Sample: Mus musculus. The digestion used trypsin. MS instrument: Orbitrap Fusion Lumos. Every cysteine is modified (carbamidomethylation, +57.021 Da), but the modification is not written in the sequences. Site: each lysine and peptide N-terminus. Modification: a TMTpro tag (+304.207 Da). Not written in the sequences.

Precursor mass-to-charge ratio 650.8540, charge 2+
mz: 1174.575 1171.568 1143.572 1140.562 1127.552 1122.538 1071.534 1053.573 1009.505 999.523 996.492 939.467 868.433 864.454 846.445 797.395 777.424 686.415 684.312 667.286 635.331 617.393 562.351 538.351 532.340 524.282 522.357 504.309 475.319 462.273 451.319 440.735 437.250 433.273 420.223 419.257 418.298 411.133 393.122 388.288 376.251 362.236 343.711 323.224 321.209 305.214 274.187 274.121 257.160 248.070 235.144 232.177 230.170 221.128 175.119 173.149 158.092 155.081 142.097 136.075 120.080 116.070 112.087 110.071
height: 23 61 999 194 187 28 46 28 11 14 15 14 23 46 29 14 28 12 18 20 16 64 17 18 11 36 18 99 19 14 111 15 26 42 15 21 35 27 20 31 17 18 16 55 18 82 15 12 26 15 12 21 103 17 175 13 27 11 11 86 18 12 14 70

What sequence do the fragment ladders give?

The precursor at m/z 650.8540, charge 2+, has a neutral mass of 1299.693 Da.

From the C-terminus, the y series, with water plus one proton (19.018) as its origin:
y1 175.119: +156.101 = R
y2 274.187: +99.068 = V
y3 437.250: +163.063 = Y
y4 524.282: +87.032 = S
y5 684.312: +160.030 = C(+57.02)
y6 797.395: +113.083 = L/I
y7 868.433: +71.038 = A
y8 939.467: +71.034 = A
MH+ minus the last y ion: 361.23 = G with the terminal +304.21

b ladder (N-terminus first), start = proton (1.007):
b1 362.236: +361.229 = G with the terminal +304.21
b2 433.273: +71.037 = A
b3 504.309: +71.036 = A
b4 617.393: +113.084 = L/I
b5 777.424: +160.031 = C(+57.02)
b6 864.454: +87.030 = S
Subtract the last b ion from the whole peptide (MH+, less water): 418.24 = a gap (residues unknown)

The peptide matched here is GAAICSYVR; its mass is calculated as 1299.693 Da. Caveat: nothing in these steps tells L from I.

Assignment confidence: 0.99
Fragment assignments:
- 112.09: Imm-R-NH3
- 136.08: Imm-Y
- 158.09: y(1)-NH3
- 175.12: y(1)
- 257.16: y(2)-NH3
- 274.19: y(2)
- 305.21: cleaved tag
- 362.24: b(1)
- 393.12: int CSY-H2O
- 411.13: int CSY
- 420.22: y(3)-NH3
- 433.27: b(2)
- 437.25: y(3)
- 504.31: b(3)
- 524.28: y(4)
- 617.39: b(4)
- 667.29: y(5)-NH3
- 684.31: y(5)
- 777.42: b(5)
- 797.40: y(6)
- 846.45: b(6)-H2O
- 864.45: b(6)
- 868.43: y(7)
- 939.47: y(8)
- 1009.51: b(7)-H2O